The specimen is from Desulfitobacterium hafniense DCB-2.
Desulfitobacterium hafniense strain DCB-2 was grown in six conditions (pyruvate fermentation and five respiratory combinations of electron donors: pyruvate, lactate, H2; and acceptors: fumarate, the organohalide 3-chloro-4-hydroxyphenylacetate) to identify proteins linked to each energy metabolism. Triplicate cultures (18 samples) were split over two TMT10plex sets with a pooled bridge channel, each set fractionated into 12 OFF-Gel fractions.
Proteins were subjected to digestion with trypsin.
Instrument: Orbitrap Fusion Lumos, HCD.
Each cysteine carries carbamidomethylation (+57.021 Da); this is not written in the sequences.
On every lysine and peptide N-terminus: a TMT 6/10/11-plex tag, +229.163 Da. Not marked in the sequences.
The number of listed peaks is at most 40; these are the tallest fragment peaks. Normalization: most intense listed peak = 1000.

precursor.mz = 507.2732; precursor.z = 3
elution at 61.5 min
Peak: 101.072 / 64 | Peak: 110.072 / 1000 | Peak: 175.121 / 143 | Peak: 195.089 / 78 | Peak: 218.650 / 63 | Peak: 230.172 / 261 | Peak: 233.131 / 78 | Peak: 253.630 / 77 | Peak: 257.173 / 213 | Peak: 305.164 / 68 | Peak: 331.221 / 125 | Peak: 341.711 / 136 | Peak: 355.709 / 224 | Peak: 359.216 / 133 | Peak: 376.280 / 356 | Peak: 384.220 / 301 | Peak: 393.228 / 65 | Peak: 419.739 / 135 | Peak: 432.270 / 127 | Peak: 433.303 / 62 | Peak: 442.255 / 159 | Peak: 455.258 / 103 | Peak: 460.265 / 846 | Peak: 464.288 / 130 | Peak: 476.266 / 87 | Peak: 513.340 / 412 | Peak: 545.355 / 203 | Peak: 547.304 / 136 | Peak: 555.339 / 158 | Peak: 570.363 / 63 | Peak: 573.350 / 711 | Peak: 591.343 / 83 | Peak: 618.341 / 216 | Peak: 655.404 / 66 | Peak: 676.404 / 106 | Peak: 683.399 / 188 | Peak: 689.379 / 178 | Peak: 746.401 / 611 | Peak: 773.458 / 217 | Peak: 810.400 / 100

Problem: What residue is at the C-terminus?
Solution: R, that is, arginine.

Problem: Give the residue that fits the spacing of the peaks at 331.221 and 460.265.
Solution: Delta = 129.044; match: glutamate (E) (residue mass 129.043).

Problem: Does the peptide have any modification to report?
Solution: Yes, the peptide has oxidation on M9.

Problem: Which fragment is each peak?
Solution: [(175.121, "y1"), (393.228, "y3"), (810.400, "y8"), (331.221, "b1"), (460.265, "b2"), (573.350, "b3"), (355.709, "b4++"), (384.220, "b5++"), (419.739, "b6++"), (455.258, "b7++"), (305.164, "y2-NH3"), (476.266, "y4-CH4SO"), (547.304, "y5-CH4SO"), (618.341, "y6-CH4SO"), (689.379, "y7-CH4SO"), (746.401, "y8-CH4SO"), (442.255, "b2-H2O"), (555.339, "b3-H2O"), (432.270, "a2"), (545.355, "a3"), (195.089, "int HG"), (110.072, "immonium H"), (230.172, "cleaved tag")]

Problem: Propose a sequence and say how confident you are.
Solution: TEIHGAAAM[+15.9949]AFR [very strong]

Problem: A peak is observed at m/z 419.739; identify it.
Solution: That's b6++ at m/z 419.739, in other words the first 6 residues (TEIHGA), charge 2+.

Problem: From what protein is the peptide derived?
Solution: Transposase IS1634 family protein (Dhaf_1448, B8FNX6), residues 502 to 513.